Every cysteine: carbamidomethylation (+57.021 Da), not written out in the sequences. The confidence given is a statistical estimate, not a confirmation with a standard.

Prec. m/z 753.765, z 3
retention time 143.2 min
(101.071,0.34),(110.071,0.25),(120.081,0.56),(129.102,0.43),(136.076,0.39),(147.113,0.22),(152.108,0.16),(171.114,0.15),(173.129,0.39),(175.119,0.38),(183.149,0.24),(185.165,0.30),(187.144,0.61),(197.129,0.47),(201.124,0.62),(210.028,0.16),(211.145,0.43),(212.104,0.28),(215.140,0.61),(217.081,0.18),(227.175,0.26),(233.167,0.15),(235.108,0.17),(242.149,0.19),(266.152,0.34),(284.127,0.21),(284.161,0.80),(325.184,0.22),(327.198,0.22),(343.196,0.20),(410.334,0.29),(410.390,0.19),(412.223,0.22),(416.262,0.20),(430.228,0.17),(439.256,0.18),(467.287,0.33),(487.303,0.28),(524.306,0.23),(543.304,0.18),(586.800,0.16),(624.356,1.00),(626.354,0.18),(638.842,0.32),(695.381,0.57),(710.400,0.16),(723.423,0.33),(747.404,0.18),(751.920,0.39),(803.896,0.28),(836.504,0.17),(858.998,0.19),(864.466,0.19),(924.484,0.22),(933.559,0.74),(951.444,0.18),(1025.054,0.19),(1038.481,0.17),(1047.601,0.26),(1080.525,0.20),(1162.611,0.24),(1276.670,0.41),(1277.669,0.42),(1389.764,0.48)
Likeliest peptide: LTSLQTLILNDNPLVHAQLR
Chance of being right: 99%
PTMs: none
Elemental formula: C100H171N29O30
Calculated monoisotopic mass: 2258.2747 Da
Matched intensity: 67%
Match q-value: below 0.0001
Precursor neutral mass: 2258.273 Da
Annotation:
101.071,imm Q
110.071,imm H
173.129,internal-SL-CO
175.119,y1+
183.149,internal-PL-CO
187.144,a2+
197.129,b2-H2O+
201.124,internal-SL
211.145,internal-PL
212.104,internal-NP
215.140,b2+
227.175,internal-LI
242.149,internal-LQ
284.161,b3-H2O+
325.184,internal-NPL
343.196,internal-LQT
416.262,y3+
430.228,internal-TSLQ
467.287,y8++
487.303,y4+
524.306,y9++
543.304,b5+
624.356,y5+
626.354,b6-H2O+
638.842,y11++
695.381,y12++
723.423,y6+
751.920,y13++
836.504,y7+
858.998,y15++
933.559,y8+
1047.601,y9+
1162.611,y10+
1276.670,y11+
1277.669,y11+ M+1
1389.764,y12+

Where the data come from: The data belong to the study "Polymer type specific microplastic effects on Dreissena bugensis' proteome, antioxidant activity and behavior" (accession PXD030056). The specimen is from Dreissena rostriformis bugensis. Digestive gland lysed in urea/thiourea/CHAPS buffer, sonicated, reduced, alkylated and trypsin-digested in solution; nano-LC on PepMap C18 (50 cm) with 170 min gradient; Q Exactive HF-X data-dependent acquisition, top 15. The sample: material: digestive gland. Protease for the digest: trypsin. Run on Q Exactive HF-X.